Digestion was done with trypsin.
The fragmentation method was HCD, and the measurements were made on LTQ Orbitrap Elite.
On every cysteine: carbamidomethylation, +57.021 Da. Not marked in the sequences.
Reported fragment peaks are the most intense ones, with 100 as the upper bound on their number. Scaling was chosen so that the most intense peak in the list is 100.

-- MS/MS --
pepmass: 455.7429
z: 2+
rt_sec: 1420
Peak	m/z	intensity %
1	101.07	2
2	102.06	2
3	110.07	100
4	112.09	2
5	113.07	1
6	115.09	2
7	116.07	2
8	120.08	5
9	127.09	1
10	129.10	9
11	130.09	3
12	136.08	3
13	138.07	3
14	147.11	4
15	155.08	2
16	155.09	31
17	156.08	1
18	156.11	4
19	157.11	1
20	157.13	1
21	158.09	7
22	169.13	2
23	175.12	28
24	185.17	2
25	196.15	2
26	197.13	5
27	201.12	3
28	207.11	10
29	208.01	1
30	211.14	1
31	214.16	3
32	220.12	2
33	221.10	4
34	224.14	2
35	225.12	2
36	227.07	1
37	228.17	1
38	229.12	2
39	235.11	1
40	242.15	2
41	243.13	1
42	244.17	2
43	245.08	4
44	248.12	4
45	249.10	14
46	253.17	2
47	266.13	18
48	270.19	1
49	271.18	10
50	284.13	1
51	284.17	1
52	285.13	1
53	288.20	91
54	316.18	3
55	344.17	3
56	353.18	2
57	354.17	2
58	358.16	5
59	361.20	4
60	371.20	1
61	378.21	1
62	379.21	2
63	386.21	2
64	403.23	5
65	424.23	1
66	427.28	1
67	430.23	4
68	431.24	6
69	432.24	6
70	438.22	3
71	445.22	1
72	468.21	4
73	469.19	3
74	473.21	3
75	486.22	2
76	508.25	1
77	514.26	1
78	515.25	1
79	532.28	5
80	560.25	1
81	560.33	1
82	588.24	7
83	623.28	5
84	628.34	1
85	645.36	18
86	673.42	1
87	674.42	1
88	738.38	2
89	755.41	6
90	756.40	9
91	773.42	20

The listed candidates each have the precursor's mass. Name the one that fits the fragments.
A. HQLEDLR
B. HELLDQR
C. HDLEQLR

Option A: HQLEDLR. b and y ions matched to peaks: 10 for A, 2 for B and 5 for C.

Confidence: 99%
Peak identities:
  175.12 y1
  288.20 y2
  403.23 y3
  532.28 y4
  645.36 y5
  773.42 y6
  266.13 b2
  379.21 b3
  508.25 b4
  623.28 b5
  157.11 y1-H2O
  158.09 y1-NH3
  270.19 y2-H2O
  271.18 y2-NH3
  386.21 y3-NH3
  514.26 y4-H2O
  515.25 y4-NH3
  628.34 y5-NH3
  755.41 y6-H2O
  756.40 y6-NH3
  378.21 y6-H2O++
  248.12 b2-H2O
  249.10 b2-NH3
  361.20 b3-H2O
  201.12 internal DL-CO
  214.16 internal QL-CO
  225.12 internal LE-H2O
  227.07 internal ED-H2O
  229.12 internal DL
  242.15 internal QL
  243.13 internal LE
  245.08 internal ED
  353.18 internal QLE-H2O
  358.16 internal LED
  371.20 internal QLE
  486.22 internal QLED
  101.07 immonium Q
  102.06 immonium E
  110.07 immonium H
  112.09 immonium R-NH3